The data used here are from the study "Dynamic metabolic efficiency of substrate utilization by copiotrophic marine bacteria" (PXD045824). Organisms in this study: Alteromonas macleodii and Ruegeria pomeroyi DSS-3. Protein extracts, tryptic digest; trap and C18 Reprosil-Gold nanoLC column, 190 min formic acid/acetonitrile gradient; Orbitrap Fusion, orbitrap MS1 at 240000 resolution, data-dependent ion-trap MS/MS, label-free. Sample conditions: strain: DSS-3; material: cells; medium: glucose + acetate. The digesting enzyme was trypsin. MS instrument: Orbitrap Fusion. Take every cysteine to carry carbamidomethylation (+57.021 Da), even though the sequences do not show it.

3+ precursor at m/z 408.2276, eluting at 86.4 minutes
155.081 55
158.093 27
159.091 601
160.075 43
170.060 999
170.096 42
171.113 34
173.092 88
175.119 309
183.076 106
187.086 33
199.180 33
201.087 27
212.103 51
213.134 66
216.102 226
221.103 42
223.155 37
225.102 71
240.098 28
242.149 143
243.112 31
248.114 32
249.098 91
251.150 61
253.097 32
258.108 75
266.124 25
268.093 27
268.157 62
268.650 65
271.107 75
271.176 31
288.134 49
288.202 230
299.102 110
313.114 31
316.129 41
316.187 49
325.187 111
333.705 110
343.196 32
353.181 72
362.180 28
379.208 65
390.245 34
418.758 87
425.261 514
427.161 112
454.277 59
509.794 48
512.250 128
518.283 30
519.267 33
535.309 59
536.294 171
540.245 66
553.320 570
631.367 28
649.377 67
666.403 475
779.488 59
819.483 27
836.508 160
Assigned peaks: 175.119 (y1), 288.202 (y2), 425.261 (y3), 213.134 (y3^2), 553.320 (y4), 666.403 (y5), 333.705 (y5^2), 779.488 (y6), 390.245 (y6^2), 836.508 (y7), 418.758 (y7^2), 454.277 (y8^2), 316.129 (b2), 158.093 (y1-NH3), 271.176 (y2-NH3), 535.309 (y4-H2O), 536.294 (y4-NH3), 268.650 (y4-NH3^2), 649.377 (y5-NH3), 819.483 (y7-NH3), 509.794 (y9-H2O^2), 288.134 (a2), 171.113 (internal GL), 173.092 (internal EA-CO), 183.076 (internal EA-H2O), 201.087 (internal EA), 223.155 (internal HL-CO), 240.098 (internal EAG-H2O), 242.149 (internal LQ), 251.150 (internal HL), 258.108 (internal EAG), 266.124 (internal QH), 379.208 (internal LQH), 159.091 (W immonium)
Assignment: WEAGLLQHLR
Estimated probability: 99%
Modifications: none; Molecular formula: C56H87N17O14; Share of listed intensity explained: 62%; Cleavages seen: 8 of 9; Protein match: ATP synthase subunit alpha (atpA, Q5LNN9); Protein positions: 466-475